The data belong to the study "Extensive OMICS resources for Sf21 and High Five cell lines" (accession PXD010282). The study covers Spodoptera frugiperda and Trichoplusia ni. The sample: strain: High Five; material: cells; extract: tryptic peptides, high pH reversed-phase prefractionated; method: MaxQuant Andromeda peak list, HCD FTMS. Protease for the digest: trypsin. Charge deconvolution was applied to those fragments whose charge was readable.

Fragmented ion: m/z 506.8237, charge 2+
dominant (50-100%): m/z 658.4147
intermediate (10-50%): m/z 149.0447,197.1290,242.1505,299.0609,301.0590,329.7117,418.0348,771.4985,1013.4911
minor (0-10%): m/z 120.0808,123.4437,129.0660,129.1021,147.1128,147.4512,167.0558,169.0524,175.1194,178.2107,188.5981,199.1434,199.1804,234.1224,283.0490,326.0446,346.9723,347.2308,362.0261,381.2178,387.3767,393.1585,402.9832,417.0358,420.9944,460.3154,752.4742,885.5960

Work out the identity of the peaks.
147.1128 y1; 347.2308 y3; 460.3154 y4; 658.4147 y6; 329.7117 y6(2+); 771.4985 y7; 129.0660 b2; 242.1505 b3; 129.1021 y1-H2O

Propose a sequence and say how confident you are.
GALLPTLSLK, probability 99%

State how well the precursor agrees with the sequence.
Theory gives m/z 506.8237; the error is then 0.0 ppm.

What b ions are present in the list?
b2 and b3.

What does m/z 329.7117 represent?
The identity of the m/z 329.7117 peak is y6(2+): the last 6 residues (PTLSLK), charge 2+.

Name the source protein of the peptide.
Soluble interferon alpha/beta receptor OPG204 (LOC118263138, A0A9R0CVQ0, Spodoptera frugiperda), residues 327 to 336; it is shared, with other genes numbering 3.